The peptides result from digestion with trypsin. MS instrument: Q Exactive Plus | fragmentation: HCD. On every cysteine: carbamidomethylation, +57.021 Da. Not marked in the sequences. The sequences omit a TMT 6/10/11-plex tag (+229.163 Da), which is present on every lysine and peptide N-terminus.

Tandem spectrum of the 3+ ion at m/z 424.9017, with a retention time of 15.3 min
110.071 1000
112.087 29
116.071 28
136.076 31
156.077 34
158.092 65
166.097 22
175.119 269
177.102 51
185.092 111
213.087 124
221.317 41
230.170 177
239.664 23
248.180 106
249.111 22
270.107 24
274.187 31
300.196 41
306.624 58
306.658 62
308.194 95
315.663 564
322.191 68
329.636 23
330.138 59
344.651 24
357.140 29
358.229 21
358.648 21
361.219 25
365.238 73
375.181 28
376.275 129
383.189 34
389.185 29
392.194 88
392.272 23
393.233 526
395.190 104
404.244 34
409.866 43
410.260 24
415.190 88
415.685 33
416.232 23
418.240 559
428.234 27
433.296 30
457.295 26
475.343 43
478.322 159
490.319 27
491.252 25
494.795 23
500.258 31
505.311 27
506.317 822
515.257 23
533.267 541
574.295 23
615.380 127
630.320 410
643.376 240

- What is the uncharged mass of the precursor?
  1271.683 Da, found by subtracting 1.00728 from the m/z and multiplying the difference by 3.

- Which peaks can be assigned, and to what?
  y1 175.119 | y2 274.187 | y3 361.219 | y4 418.240 | y5 533.267 | y6 630.320 | y6++ 315.663 | b1 393.233 | b2 506.317 | b3 643.376 | b3++ 322.191 | b5++ 428.234 | b7++ 500.258 | y1-NH3 158.092 | y5-H2O 515.257 | y6-H2O++ 306.658 | b7-H2O++ 491.252 | a1 365.238 | a2 478.322 | a3 615.380 | internal PD-CO 185.092 | internal PD 213.087 | internal PDG 270.107 | internal PDGS 357.140 | imm H 110.071 | imm R-NH3 112.087 | imm Y 136.076 | cleaved tag 230.170

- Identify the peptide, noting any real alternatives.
  YIHPDGSVR - high, 99%